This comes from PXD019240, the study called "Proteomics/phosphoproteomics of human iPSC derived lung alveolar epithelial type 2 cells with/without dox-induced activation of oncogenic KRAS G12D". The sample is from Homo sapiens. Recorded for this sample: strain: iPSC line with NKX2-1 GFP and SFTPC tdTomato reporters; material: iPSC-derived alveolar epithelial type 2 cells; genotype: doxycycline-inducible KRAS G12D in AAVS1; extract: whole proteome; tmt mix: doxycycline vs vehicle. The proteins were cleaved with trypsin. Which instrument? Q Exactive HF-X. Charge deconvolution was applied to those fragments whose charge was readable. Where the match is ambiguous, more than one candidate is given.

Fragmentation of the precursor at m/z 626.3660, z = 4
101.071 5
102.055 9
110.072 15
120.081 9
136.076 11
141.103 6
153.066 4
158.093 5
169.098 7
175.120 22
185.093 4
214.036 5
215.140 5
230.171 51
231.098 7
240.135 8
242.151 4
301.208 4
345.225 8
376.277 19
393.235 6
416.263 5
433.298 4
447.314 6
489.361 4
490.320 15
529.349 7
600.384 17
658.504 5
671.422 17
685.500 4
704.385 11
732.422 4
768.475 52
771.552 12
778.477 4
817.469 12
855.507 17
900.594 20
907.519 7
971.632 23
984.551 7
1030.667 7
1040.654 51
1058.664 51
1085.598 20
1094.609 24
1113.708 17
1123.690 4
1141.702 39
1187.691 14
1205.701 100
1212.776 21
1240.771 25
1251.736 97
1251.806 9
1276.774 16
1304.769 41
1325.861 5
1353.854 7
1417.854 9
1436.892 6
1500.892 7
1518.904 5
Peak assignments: 175.120 is y1, 416.263 is y3, 529.349 is y4, 600.384 is y5, 671.422 is y6, 768.475 is y7, 855.507 is y8, 984.551 is y9, 1085.598 is y10, 301.208 is b1, 771.552 is b3, 900.594 is b4, 971.632 is b5, 1058.664 is b6, 1205.701 is b7, 1304.769 is b8, 1417.854 is b9, 1518.904 is b10, 158.093 is y1-NH3, 1040.654 is b6-H2O, 1141.702 is b7-CH4SO, 1187.691 is b7-H2O, 1240.771 is b8-CH4SO, 1353.854 is b9-CH4SO, 1500.892 is b10-H2O, 907.519 is b13-H2O++, 1030.667 is a6, 1276.774 is a8, 141.103 is PA-CO internal, 169.098 is PA internal, 185.093 is SP internal, 215.140 is IT internal, 231.098 is TE internal, 240.135 is PAA internal, 242.151 is LQ internal, 101.071 is imm Q, 102.055 is imm E, 230.171 is tag ion
Sequence: (tmt)-ALK(tmt)EASM(ox)VITESPAALQLR - confident, 99%
Mods: a TMT 6/10/11-plex tag on the N-terminus, a TMT 6/10/11-plex tag on K3 and oxidation on M7
Molecular formula: C104[13C]8H194N26[15N]2O33S
Calculated monoisotopic mass: 2501.4293 Da
Mass error: +2.2 ppm
Bonds covered: 16 of 18
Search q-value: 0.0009
Stretches of unproven order: L2-K3, Q17-L18